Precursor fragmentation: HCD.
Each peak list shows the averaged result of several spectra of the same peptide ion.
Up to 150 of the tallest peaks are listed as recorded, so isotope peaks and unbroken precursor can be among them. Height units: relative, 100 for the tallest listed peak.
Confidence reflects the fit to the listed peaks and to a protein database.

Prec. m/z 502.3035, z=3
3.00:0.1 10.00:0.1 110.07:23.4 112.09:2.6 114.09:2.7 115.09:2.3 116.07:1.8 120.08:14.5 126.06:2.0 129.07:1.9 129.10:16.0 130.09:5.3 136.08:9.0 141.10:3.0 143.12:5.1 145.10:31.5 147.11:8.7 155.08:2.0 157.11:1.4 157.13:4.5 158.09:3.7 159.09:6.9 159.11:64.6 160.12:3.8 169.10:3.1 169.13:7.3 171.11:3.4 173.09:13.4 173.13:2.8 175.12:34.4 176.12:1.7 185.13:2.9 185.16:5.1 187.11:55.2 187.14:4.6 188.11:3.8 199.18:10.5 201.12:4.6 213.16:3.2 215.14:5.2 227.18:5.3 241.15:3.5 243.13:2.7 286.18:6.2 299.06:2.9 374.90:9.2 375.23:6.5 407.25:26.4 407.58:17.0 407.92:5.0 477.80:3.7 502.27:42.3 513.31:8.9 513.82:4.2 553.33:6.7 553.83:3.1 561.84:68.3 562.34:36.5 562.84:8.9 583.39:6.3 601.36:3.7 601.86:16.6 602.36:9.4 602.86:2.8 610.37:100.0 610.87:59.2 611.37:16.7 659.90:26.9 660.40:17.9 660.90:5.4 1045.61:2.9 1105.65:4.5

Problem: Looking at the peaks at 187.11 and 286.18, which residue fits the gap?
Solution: Observed 99.07, residue mass 99.07, matched to valine (V).

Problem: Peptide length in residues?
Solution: The peptide has 14 residues.

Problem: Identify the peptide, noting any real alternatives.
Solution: SVVPPATNRPVVLR
Chance of being right: 0.99

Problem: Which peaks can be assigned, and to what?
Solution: 112.09 -> Imm-R-NH3 | 145.10 -> internal-AT-CO | 155.08 -> internal-AT-H2O | 157.11 -> y(1)-H2O | 158.09 -> y(1)-NH3 | 159.11 -> a(2) | 160.12 -> a(2) isotope | 169.10 -> b(2)-H2O | 173.09 -> internal-AT | 175.12 -> y(1) | 176.12 -> y(1) isotope | 185.16 -> internal-VL-CO | 187.11 -> b(2) | 188.11 -> b(2) isotope | 213.16 -> internal-VL | 286.18 -> b(3) | 407.25 -> y(11) 3+ | 407.58 -> y(11) 3+ isotope | 407.92 -> y(11) 3+ 2nd isotope | 477.80 -> y(8) 2+ | 513.31 -> y(9) 2+ | 513.82 -> y(9) 2+ isotope | 553.33 -> y(10)-NH3 2+ | 553.83 -> y(10)-NH3 2+ isotope | 561.84 -> y(10) 2+ | 562.34 -> y(10) 2+ isotope | 562.84 -> y(10) 2+ 2nd isotope | 583.39 -> y(5) | 601.36 -> y(11)-H2O 2+ | 601.86 -> y(11)-NH3 2+ | 602.36 -> y(11)-NH3 2+ isotope | 602.86 -> y(11)-NH3 2+ 2nd isotope | 610.37 -> y(11) 2+ | 610.87 -> y(11) 2+ isotope | 611.37 -> y(11) 2+ 2nd isotope | 659.90 -> y(12) 2+ | 660.40 -> y(12) 2+ isotope | 660.90 -> y(12) 2+ 2nd isotope | 1105.65 -> y(10)-NH3